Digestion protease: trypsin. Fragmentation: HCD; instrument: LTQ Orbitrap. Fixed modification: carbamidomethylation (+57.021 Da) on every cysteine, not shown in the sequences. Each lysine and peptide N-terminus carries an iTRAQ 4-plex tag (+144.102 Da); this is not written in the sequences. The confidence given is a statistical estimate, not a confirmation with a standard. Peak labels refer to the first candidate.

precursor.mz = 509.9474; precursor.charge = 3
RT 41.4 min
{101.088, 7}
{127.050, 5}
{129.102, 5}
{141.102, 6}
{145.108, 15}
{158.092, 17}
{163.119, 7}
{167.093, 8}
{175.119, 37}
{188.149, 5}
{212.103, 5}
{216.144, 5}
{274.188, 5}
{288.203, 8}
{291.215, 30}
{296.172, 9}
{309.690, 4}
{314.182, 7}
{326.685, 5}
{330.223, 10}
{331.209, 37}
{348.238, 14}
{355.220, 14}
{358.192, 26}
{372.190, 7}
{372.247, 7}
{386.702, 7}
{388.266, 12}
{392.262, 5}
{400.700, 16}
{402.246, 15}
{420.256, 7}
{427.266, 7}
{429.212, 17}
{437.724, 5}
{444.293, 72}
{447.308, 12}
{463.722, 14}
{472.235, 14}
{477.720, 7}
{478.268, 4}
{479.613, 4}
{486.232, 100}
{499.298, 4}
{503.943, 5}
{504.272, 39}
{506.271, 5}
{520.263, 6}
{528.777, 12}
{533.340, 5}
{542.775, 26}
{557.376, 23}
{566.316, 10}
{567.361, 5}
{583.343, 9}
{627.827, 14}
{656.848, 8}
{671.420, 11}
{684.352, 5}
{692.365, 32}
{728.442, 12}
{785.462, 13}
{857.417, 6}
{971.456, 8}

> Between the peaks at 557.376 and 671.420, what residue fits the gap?
Peak-to-peak difference 114.044; matches asparagine (N), residue mass 114.043.

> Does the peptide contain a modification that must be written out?
Modifications to report: none.

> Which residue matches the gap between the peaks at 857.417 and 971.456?
A residue mass of 114.043, that of asparagine (N), matches the observed gap of 114.039.

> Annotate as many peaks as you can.
cleaved tag 145.11; y1-NH3+ 158.09; y1+ 175.12; a1+ 188.15; int. PN 212.10; b1+ 216.14; y2+ 274.19; y3-NH3+ 314.18; y3+ 331.21; b2-NH3+ 355.22; b5++ 372.19; b2+ 372.25; b6++ 400.70; y4-NH3+ 427.27; b7++ 429.21; y4+ 444.29; b8-NH3++ 477.72; b8++ 486.23; prec-H2O+++ 503.94; prec-NH3+++ 504.27; b9++ 542.78; y5+ 557.38; b4-NH3+ 566.32; b4+ 583.34; b11++ 627.83; y12++ 656.85; y6+ 671.42; y7+ 728.44; y8+ 785.46; b7+ 857.42; b8+ 971.46

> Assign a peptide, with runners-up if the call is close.
ARPNCGGNLLGVR
P(correct): 99%

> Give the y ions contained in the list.
y1, y2, y3, y4, y5, y6, y7, y8 and y12.